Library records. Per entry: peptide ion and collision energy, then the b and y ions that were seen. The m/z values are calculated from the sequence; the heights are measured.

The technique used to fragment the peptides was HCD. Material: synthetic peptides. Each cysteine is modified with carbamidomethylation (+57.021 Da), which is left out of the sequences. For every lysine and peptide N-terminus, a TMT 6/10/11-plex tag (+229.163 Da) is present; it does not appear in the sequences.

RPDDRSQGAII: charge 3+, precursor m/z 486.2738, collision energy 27
132.10, 59 "y1" / 193.64, 7 "b1^2+" / 245.19, 21 "y2" / 299.68, 45 "b3^2+" / 357.19, 26 "b4^2+"
386.27, 4 "b1" / 435.24, 5 "b5^2+" / 478.76, 5 "b6^2+" / 542.79, 3 "b7^2+" / 571.30, 11 "b8^2+"
606.82, 100 "b9^2+" / 663.36, 59 "b10^2+" / 744.44, 5 "y7" / 859.46, 10 "y8" / 1071.54, 1 "y10"

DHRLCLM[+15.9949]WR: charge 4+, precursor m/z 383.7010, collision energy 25
175.12, 17 "y1" / 213.46, 3 "b3^3+" / 241.63, 3 "b2^2+" / 251.15, 2 "b4^3+" / 304.50, 22 "b5^3+"
311.16, 2 "y4^2+" / 319.68, 11 "b3^2+" / 342.19, 3 "b6^3+" / 345.20, 100 "b1" / 361.20, 68 "y2"
391.20, 3 "b7^3+" / 396.54, 16 "y8^3+" / 447.72, 5 "y6^2+" / 456.24, 84 "b5^2+" / 508.23, 22 "y3"
512.78, 41 "b6^2+" / 525.77, 5 "y7^2+" / 586.30, 6 "b7^2+" / 621.32, 3 "y4"

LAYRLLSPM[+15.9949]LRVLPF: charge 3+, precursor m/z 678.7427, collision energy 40
166.09, 3 "y1" / 263.14, 100 "y2" / 343.25, 18 "b1" / 367.23, 39 "b4^2+" / 376.22, 5 "y3"
414.29, 30 "b2" / 423.77, 5 "b5^2+" / 480.32, 6 "b6^2+" / 523.83, 17 "b7^2+" / 577.35, 16 "b3"
631.39, 4 "y5" / 645.88, 6 "b9^2+" / 702.42, 3 "b10^2+" / 733.46, 2 "b4" / 744.48, 5 "y6"
846.54, 10 "b5"

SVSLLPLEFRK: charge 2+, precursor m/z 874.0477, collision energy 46
317.20, 72 "b1" / 376.28, 44 "y1" / 416.27, 38 "b2" / 503.30, 100 "b3" / 509.82, 2 "y6^2+"
532.38, 5 "y2" / 616.39, 52 "b4" / 679.45, 28 "y3" / 729.47, 30 "b5" / 808.49, 3 "y4"
826.52, 2 "b6" / 921.57, 2 "y5" / 939.61, 2 "b7" / 1018.62, 23 "y6" / 1068.65, 1 "b8"
1131.71, 7 "y7" / 1215.72, 2 "b9" / 1244.79, 4 "y8" / 1331.82, 6 "y9" / 1430.89, 3 "y10"

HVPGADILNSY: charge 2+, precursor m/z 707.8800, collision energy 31
182.08, 5 "y1" / 269.11, 11 "y2" / 346.21, 3 "b5^2+" / 367.23, 18 "b1" / 383.16, 4 "y3"
403.72, 100 "b6^2+" / 460.26, 39 "b7^2+" / 466.30, 64 "b2" / 496.24, 1 "y4" / 516.81, 10 "b8^2+"
573.83, 8 "b9^2+" / 620.37, 3 "b4" / 691.41, 7 "b5" / 806.44, 68 "b6" / 919.52, 44 "b7"
949.46, 4 "y9" / 1032.60, 25 "b8" / 1146.65, 6 "b9"

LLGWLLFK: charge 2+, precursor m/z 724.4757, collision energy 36
343.25, 100 "b1" / 376.28, 91 "y1" / 456.34, 56 "b2" / 513.36, 43 "b3" / 523.34, 64 "y2"
636.43, 66 "y3" / 699.44, 46 "b4" / 749.51, 35 "y4" / 812.52, 47 "b5" / 925.61, 33 "b6"
935.59, 12 "y5" / 992.61, 59 "y6" / 1072.68, 16 "b7" / 1105.70, 43 "y7"

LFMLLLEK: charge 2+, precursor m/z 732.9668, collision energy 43
343.25, 95 "b1" / 376.28, 53 "y1" / 490.32, 100 "b2" / 505.32, 35 "y2" / 618.40, 36 "y3"
621.36, 97 "b3" / 731.49, 25 "y4" / 734.45, 72 "b4" / 844.57, 13 "y5" / 847.53, 35 "b5"
960.62, 8 "b6" / 975.61, 8 "y6" / 1089.66, 4 "b7" / 1122.68, 8 "y7"

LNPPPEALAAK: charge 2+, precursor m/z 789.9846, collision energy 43
343.25, 67 "b1" / 376.28, 36 "y1" / 447.31, 36 "y2" / 457.30, 100 "b2" / 464.79, 6 "y7^2+"
513.31, 28 "y8^2+" / 518.35, 39 "y3" / 554.35, 19 "b3" / 561.84, 4 "y9^2+" / 631.43, 16 "y4"
702.47, 18 "y5" / 831.51, 7 "y6" / 877.50, 3 "b6" / 928.57, 29 "y7" / 948.54, 3 "b7"
1025.62, 25 "y8" / 1061.62, 1 "b8" / 1122.67, 18 "y9" / 1236.71, 1 "y10"

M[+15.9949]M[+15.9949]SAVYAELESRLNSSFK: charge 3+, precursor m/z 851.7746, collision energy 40
376.28, 100 "y1" / 377.21, 10 "b1" / 523.34, 27 "y2" / 540.82, 10 "y7^2+" / 584.34, 79 "y8^2+"
610.38, 29 "y3" / 648.86, 6 "y9^2+" / 682.31, 6 "b4" / 697.41, 33 "y4" / 705.40, 40 "y10^2+"
769.92, 6 "y11^2+" / 781.38, 10 "b5" / 805.44, 19 "y12^2+" / 811.45, 44 "y5" / 886.97, 25 "y13^2+"
924.54, 37 "y6" / 936.51, 15 "y14^2+" / 972.03, 33 "y15^2+" / 1015.54, 29 "y16^2+" / 1167.67, 15 "y8"
1409.80, 8 "y10" / 1609.87, 10 "y12" / 1772.94, 8 "y13"

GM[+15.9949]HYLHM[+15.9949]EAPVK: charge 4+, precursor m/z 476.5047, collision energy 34
286.15, 9 "b3^2+" / 286.70, 25 "y3^2+" / 328.84, 11 "b6^3+" / 367.68, 10 "b4^2+" / 376.28, 81 "y1"
377.85, 29 "b7^3+" / 420.86, 53 "b8^3+" / 424.22, 7 "b5^2+" / 434.23, 3 "b2" / 444.54, 14 "b9^3+"
475.34, 38 "y2" / 492.75, 41 "b6^2+" / 566.27, 13 "b7^2+" / 571.29, 8 "b3" / 572.40, 100 "y3"
630.79, 22 "b8^2+" / 643.43, 4 "y4" / 666.31, 12 "b9^2+" / 734.35, 6 "b4" / 847.43, 9 "b5"

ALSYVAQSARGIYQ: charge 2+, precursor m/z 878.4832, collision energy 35
147.08, 17 "y1" / 301.21, 100 "b1" / 310.14, 24 "y2" / 414.29, 50 "b2" / 501.32, 40 "b3"
638.86, 7 "b10^2+" / 664.39, 31 "b4" / 667.37, 5 "b11^2+" / 707.38, 6 "y6" / 723.92, 7 "b12^2+"
763.46, 29 "b5" / 794.42, 6 "y7" / 805.45, 4 "b13^2+" / 834.49, 16 "b6" / 922.47, 6 "y8"
962.55, 10 "b7" / 993.51, 15 "y9" / 1049.58, 3 "b8" / 1092.58, 10 "y10" / 1120.62, 3 "b9"
1255.64, 6 "y11" / 1342.68, 8 "y12" / 1455.76, 5 "y13"

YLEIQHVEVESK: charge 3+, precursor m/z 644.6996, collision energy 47
376.28, 12 "y1" / 393.23, 29 "b1" / 463.31, 20 "y2" / 506.32, 27 "b2" / 592.35, 12 "y3"
635.36, 100 "b3" / 691.42, 9 "y4" / 748.44, 28 "b4" / 820.46, 7 "y5" / 876.50, 21 "b5"
919.53, 3 "y6"

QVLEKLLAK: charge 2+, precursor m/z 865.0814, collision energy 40
358.23, 100 "b1" / 376.28, 59 "y1" / 447.31, 50 "y2" / 457.30, 67 "b2" / 515.87, 14 "y5^2+"
528.84, 16 "b5^2+" / 560.40, 41 "y3" / 570.38, 40 "b3" / 580.39, 7 "y6^2+" / 585.39, 20 "b6^2+"
636.94, 13 "y7^2+" / 641.93, 18 "b7^2+" / 673.48, 34 "y4" / 677.45, 8 "b8^2+" / 686.47, 18 "y8^2+"
699.42, 53 "b4" / 1030.74, 28 "y5" / 1056.68, 60 "b5" / 1159.78, 24 "y6" / 1169.77, 54 "b6"
1272.87, 25 "y7" / 1282.85, 37 "b7" / 1353.89, 17 "b8" / 1371.93, 23 "y8"

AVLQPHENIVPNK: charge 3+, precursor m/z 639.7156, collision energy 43
294.19, 2 "y3^2+" / 301.21, 16 "b1" / 376.28, 30 "y1" / 400.28, 45 "b2" / 438.27, 28 "b6^2+"
490.32, 16 "y2" / 502.79, 28 "b7^2+" / 513.36, 60 "b3" / 559.81, 26 "b8^2+" / 587.37, 94 "y3"
616.35, 2 "b9^2+" / 641.42, 100 "b4" / 665.89, 1 "b10^2+" / 686.44, 16 "y4" / 738.47, 2 "b5"
799.52, 1 "y5"